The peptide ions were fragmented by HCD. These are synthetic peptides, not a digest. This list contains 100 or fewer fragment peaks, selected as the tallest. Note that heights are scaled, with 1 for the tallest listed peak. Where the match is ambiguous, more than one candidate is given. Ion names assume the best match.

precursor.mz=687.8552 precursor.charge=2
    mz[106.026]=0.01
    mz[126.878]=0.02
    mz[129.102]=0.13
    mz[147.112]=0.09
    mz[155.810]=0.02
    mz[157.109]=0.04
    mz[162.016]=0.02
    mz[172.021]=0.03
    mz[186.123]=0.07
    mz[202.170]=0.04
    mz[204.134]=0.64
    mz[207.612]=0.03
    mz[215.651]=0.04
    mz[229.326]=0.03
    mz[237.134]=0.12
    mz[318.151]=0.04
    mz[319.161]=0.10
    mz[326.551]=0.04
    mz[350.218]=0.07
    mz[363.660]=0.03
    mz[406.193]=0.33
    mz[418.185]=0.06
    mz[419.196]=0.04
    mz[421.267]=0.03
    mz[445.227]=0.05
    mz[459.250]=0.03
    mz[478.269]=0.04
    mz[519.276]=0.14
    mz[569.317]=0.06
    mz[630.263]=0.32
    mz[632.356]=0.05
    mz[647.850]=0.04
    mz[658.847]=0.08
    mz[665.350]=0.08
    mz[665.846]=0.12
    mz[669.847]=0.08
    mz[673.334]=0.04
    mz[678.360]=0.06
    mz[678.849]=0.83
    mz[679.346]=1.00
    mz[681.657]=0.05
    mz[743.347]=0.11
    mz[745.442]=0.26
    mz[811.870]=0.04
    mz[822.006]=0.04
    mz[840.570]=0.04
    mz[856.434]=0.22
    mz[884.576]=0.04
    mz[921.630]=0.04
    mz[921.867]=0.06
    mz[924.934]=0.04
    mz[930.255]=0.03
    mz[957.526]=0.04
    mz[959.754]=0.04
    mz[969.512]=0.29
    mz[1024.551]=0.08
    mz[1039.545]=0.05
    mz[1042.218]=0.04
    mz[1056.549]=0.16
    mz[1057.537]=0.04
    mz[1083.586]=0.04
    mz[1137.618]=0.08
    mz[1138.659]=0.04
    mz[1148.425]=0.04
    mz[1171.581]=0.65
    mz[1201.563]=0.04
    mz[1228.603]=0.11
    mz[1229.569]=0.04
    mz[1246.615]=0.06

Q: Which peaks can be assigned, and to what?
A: 147.112 [y1], 204.134 [y2], 319.161 [y3], 406.193 [y4], 519.276 [y5], 632.356 [y6], 745.442 [y7], 957.526 [y9], 418.185 [b3], 630.263 [b5], 743.347 [b6], 856.434 [b7], 969.512 [b8], 1056.549 [b9], 1171.581 [b10], 1228.603 [b11], 129.102 [y1-H2O], 186.123 [y2-H2O], 1201.563 [y11-NH3], 363.660 [b6-NH3(2+)], 678.849 [parent-H2O(2+)], 679.346 [parent-NH3(2+)]

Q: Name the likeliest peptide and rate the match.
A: RTC(cam)PDLLLSDGK (prob. 0.99)